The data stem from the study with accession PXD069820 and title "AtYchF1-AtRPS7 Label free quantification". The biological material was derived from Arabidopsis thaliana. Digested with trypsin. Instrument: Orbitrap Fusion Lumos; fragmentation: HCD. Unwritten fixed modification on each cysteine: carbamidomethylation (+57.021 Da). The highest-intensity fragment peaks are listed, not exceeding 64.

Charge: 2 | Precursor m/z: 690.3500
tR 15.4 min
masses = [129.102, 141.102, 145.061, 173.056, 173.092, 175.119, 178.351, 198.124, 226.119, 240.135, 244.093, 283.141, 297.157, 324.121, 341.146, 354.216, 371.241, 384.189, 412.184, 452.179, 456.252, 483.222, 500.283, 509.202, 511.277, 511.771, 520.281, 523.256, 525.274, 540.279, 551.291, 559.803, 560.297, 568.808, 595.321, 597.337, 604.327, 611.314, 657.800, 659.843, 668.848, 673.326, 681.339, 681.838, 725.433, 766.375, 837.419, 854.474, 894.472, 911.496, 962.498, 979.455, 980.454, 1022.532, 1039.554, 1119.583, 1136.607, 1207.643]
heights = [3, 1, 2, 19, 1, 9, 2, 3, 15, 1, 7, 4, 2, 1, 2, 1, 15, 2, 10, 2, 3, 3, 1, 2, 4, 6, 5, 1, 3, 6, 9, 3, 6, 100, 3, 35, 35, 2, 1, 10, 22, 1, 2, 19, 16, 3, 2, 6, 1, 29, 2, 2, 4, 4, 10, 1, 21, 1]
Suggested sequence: [+43.0058]-EAPQGEKPEPVR
Conf.: highly likely
Other contenders: nothing close
Calculated mass: 1378.6841 Da
Error: +1.0 ppm
Share of listed intensity explained: 84%
Bond coverage: 10 of 11
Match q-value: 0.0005
Neutral mass: 1378.685 Da
Peaks accounted for: a1 at 145.061 | b1 at 173.056 | y1 at 175.119 | int(PQ-CO) at 198.124 | int(PQ) at 226.119 | b2 at 244.093 | int(PQG) at 283.141 | int(APQ) at 297.157 | b3 at 341.146 | y3-NH3 at 354.216 | y3 at 371.241 | int(PQGE) at 412.184 | b4-NH3 at 452.179 | y8++ at 456.252 | y4 at 500.283 | b5-NH3 at 509.202 | y9-H2O++ at 511.277 | y9-NH3++ at 511.771 | y9++ at 520.281 | int(PQGEK) at 540.279 | y10-H2O++ at 559.803 | y10-NH3++ at 560.297 | y10++ at 568.808 | y11-H2O++ at 595.321 | y5 at 597.337 | y11++ at 604.327 | precursor-H2O++ at 681.339 | precursor-NH3++ at 681.838 | y6 at 725.433 | y7 at 854.474 | y8-NH3 at 894.472 | y8 at 911.496 | y9-NH3 at 1022.532 | y9 at 1039.554 | y10-NH3 at 1119.583 | y10 at 1136.607 | y11 at 1207.643